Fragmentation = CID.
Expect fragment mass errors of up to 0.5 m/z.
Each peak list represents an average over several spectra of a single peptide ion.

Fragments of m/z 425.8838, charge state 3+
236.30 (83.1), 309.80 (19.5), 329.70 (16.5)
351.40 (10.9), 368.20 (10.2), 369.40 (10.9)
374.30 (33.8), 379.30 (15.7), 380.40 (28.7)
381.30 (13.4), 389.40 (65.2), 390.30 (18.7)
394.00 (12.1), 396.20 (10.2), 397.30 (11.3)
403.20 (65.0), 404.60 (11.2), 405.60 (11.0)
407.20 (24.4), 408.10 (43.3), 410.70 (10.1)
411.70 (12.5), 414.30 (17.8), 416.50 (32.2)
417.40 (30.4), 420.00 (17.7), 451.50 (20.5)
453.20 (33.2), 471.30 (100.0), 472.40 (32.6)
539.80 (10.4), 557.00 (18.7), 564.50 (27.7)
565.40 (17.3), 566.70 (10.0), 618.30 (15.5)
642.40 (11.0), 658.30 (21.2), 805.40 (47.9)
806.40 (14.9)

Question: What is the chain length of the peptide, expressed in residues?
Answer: Number of residues: 11.

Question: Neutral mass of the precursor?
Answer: 1274.630 Da = 3 × (m/z − 1.00728).

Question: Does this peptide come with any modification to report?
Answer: Nope.

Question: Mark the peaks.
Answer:
374.30,y4
471.30,y5
236.30,y5 2+
618.30,y6
309.80,y6 2+
557.00,y10 2+
658.30,b5
329.70,b5 2+
805.40,b6
403.20,b6 2+
420.00,precursor-H2O 3+
472.40,y5 13C
806.40,b6 13C

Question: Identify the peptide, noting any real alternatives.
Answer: YDHLEFPGAVK
Match confidence: high